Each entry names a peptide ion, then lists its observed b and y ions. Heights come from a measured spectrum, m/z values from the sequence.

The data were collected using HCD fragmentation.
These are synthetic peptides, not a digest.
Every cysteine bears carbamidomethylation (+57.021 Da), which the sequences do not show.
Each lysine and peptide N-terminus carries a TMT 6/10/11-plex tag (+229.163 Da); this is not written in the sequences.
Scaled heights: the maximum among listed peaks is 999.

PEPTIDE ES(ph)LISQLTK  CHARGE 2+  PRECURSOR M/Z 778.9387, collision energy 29
m/z = 359.213 | height = 460 | ann = b1; m/z = 376.276 | height = 559 | ann = y1; m/z = 477.323 | height = 380 | ann = y2; m/z = 526.211 | height = 340 | ann = b2; m/z = 590.407 | height = 290 | ann = y3;
m/z = 639.295 | height = 90 | ann = b3; m/z = 752.379 | height = 629 | ann = b4; m/z = 805.498 | height = 999 | ann = y5; m/z = 918.582 | height = 410 | ann = y6; m/z = 967.470 | height = 70 | ann = b6;
m/z = 1031.666 | height = 480 | ann = y7; m/z = 1080.554 | height = 70 | ann = b7; m/z = 1198.665 | height = 110 | ann = y8

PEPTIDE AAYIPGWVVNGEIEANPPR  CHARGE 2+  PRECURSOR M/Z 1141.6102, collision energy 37
m/z = 175.119 | height = 90 | ann = y1; m/z = 272.172 | height = 30 | ann = y2; m/z = 301.207 | height = 360 | ann = b1; m/z = 369.224 | height = 210 | ann = y3; m/z = 372.244 | height = 909 | ann = b2;
m/z = 483.267 | height = 40 | ann = y4; m/z = 535.308 | height = 999 | ann = b3; m/z = 554.305 | height = 150 | ann = y5; m/z = 648.392 | height = 260 | ann = b4; m/z = 683.347 | height = 30 | ann = y6;
m/z = 796.431 | height = 80 | ann = y7; m/z = 802.466 | height = 40 | ann = b6; m/z = 925.474 | height = 20 | ann = y8; m/z = 982.495 | height = 180 | ann = y9; m/z = 988.545 | height = 20 | ann = b7;
m/z = 1087.614 | height = 20 | ann = b8; m/z = 1096.538 | height = 40 | ann = y10; m/z = 1195.607 | height = 50 | ann = y11; m/z = 1294.675 | height = 30 | ann = y12; m/z = 1480.754 | height = 10 | ann = y13;
m/z = 1537.776 | height = 20 | ann = y14; m/z = 1634.828 | height = 150 | ann = y15; m/z = 1747.913 | height = 10 | ann = y16

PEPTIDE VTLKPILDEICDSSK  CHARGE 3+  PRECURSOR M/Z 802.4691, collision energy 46
m/z = 329.239 | height = 869 | ann = b1; m/z = 376.276 | height = 589 | ann = y1; m/z = 430.286 | height = 999 | ann = b2; m/z = 450.818 | height = 599 | ann = b4^2+; m/z = 463.308 | height = 310 | ann = y2;
m/z = 499.344 | height = 250 | ann = b5^2+; m/z = 543.370 | height = 500 | ann = b3; m/z = 550.340 | height = 849 | ann = y3; m/z = 555.886 | height = 220 | ann = b6^2+; m/z = 612.428 | height = 60 | ann = b7^2+;
m/z = 665.367 | height = 260 | ann = y4; m/z = 669.942 | height = 549 | ann = b8^2+; m/z = 734.463 | height = 110 | ann = b9^2+; m/z = 825.397 | height = 360 | ann = y5; m/z = 900.628 | height = 160 | ann = b4;
m/z = 932.018 | height = 20 | ann = y12^2+; m/z = 938.481 | height = 100 | ann = y6; m/z = 997.681 | height = 20 | ann = b5; m/z = 1067.524 | height = 110 | ann = y7; m/z = 1295.635 | height = 50 | ann = y9;
m/z = 1338.876 | height = 30 | ann = b8; m/z = 1505.772 | height = 60 | ann = y11

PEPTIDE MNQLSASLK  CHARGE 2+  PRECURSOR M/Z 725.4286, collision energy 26
m/z = 361.211 | height = 729 | ann = b1; m/z = 376.276 | height = 939 | ann = y1; m/z = 475.254 | height = 400 | ann = b2; m/z = 489.360 | height = 340 | ann = y2; m/z = 576.392 | height = 539 | ann = y3;
m/z = 603.312 | height = 699 | ann = b3; m/z = 647.429 | height = 400 | ann = y4; m/z = 734.461 | height = 999 | ann = y5; m/z = 803.428 | height = 400 | ann = b5; m/z = 847.545 | height = 509 | ann = y6;
m/z = 874.465 | height = 310 | ann = b6; m/z = 961.497 | height = 310 | ann = b7; m/z = 975.604 | height = 210 | ann = y7; m/z = 1074.582 | height = 270 | ann = b8; m/z = 1089.646 | height = 500 | ann = y8

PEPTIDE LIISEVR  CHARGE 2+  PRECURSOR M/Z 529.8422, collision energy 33
m/z = 175.119 | height = 300 | ann = y1; m/z = 274.187 | height = 999 | ann = y2; m/z = 343.254 | height = 170 | ann = b1; m/z = 456.338 | height = 140 | ann = b2; m/z = 490.262 | height = 20 | ann = y4;
m/z = 569.422 | height = 100 | ann = b3; m/z = 603.346 | height = 40 | ann = y5; m/z = 656.454 | height = 70 | ann = b4; m/z = 716.430 | height = 80 | ann = y6; m/z = 785.497 | height = 290 | ann = b5;
m/z = 884.565 | height = 50 | ann = b6

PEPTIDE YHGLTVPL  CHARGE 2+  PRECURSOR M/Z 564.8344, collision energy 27
m/z = 229.155 | height = 999 | ann = y2; m/z = 328.223 | height = 30 | ann = y3; m/z = 350.703 | height = 40 | ann = b4^2+; m/z = 401.226 | height = 240 | ann = b5^2+; m/z = 450.761 | height = 90 | ann = b6^2+;
m/z = 530.292 | height = 20 | ann = b2; m/z = 587.314 | height = 20 | ann = b3; m/z = 700.398 | height = 30 | ann = b4; m/z = 801.446 | height = 90 | ann = b5; m/z = 900.514 | height = 350 | ann = b6

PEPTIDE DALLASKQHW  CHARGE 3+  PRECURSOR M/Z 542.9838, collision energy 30
m/z = 205.097 | height = 100 | ann = y1; m/z = 342.156 | height = 420 | ann = y2; m/z = 345.197 | height = 60 | ann = b1; m/z = 414.240 | height = 40 | ann = y4^2+; m/z = 416.234 | height = 60 | ann = b2;
m/z = 457.756 | height = 130 | ann = y5^2+; m/z = 470.215 | height = 30 | ann = y3; m/z = 493.274 | height = 80 | ann = y6^2+; m/z = 529.318 | height = 250 | ann = b3; m/z = 549.817 | height = 20 | ann = y7^2+;
m/z = 579.368 | height = 470 | ann = b7^2+; m/z = 641.877 | height = 20 | ann = y9^2+; m/z = 642.402 | height = 140 | ann = b4; m/z = 643.398 | height = 999 | ann = b8^2+; m/z = 711.927 | height = 140 | ann = b9^2+;
m/z = 713.440 | height = 60 | ann = b5; m/z = 800.472 | height = 10 | ann = b6; m/z = 914.505 | height = 20 | ann = y5; m/z = 985.542 | height = 20 | ann = y6

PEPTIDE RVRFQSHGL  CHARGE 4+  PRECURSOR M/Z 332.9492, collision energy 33
m/z = 132.102 | height = 999 | ann = y1; m/z = 189.123 | height = 395 | ann = y2; m/z = 193.639 | height = 148 | ann = b1^2+; m/z = 214.485 | height = 74 | ann = b3^3+; m/z = 306.194 | height = 173 | ann = b5^3+;
m/z = 321.224 | height = 136 | ann = b3^2+; m/z = 335.205 | height = 432 | ann = b6^3+; m/z = 380.891 | height = 197 | ann = b7^3+; m/z = 394.758 | height = 456 | ann = b4^2+; m/z = 399.898 | height = 74 | ann = b8^3+;
m/z = 458.788 | height = 432 | ann = b5^2+; m/z = 502.304 | height = 814 | ann = b6^2+

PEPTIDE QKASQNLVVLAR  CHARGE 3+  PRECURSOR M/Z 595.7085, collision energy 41
m/z = 175.119 | height = 539 | ann = y1; m/z = 246.156 | height = 80 | ann = y2; m/z = 358.247 | height = 250 | ann = b2^2+; m/z = 359.240 | height = 100 | ann = y3; m/z = 393.766 | height = 180 | ann = b3^2+;
m/z = 437.282 | height = 120 | ann = b4^2+; m/z = 458.309 | height = 180 | ann = y4; m/z = 501.311 | height = 300 | ann = b5^2+; m/z = 557.377 | height = 150 | ann = y5; m/z = 558.332 | height = 999 | ann = b6^2+;
m/z = 614.874 | height = 500 | ann = b7^2+; m/z = 664.409 | height = 260 | ann = b8^2+; m/z = 670.461 | height = 90 | ann = y6; m/z = 713.943 | height = 60 | ann = b9^2+; m/z = 714.448 | height = 90 | ann = y11^2+;
m/z = 784.504 | height = 100 | ann = y7; m/z = 912.562 | height = 50 | ann = y8; m/z = 999.595 | height = 140 | ann = y9; m/z = 1070.632 | height = 80 | ann = y10